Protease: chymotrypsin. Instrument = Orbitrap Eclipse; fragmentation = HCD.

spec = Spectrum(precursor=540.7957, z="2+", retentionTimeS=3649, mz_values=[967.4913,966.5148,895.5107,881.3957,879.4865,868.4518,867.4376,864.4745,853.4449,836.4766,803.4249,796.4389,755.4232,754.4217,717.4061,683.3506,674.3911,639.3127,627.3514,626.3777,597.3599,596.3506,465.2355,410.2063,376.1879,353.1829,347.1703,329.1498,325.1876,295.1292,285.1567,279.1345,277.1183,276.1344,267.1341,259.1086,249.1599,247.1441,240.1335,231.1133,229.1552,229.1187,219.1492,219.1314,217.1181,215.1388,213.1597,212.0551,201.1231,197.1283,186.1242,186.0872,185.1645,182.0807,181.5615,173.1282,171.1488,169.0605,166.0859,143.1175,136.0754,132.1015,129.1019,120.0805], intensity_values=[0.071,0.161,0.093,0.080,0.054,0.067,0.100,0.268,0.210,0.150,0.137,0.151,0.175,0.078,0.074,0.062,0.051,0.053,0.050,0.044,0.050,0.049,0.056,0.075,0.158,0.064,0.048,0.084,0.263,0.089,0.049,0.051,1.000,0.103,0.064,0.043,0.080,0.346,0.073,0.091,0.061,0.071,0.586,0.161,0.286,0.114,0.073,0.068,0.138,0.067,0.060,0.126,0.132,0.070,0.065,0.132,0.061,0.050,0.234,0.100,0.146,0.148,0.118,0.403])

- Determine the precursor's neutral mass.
  Mass (neutral) 1079.577 Da, computed as (m/z − 1.00728) × 2.

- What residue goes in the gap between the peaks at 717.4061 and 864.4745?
  The two peaks differ by 147.0684; this matches phenylalanine (F), residue mass 147.0684.

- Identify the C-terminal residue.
  T = threonine.

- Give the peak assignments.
  y2 +PT 217.12, y5 +RYF 683.35, y6 +I 796.44, y7 +V 895.51, b2 +AN 186.09, b3 +V 285.16, b6 +IRY 717.41, b7 +F 864.47, b2-NH3 169.06, a7 836.48, imm F 120.08, imm Y 136.08

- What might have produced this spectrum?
  ANVIRYFPT, 0.99

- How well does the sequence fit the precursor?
  We calculate m/z 540.7955, so the error is +0.4 ppm.

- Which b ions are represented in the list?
  b2, b3, b6 and b7.

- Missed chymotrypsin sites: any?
  1, located after Y6.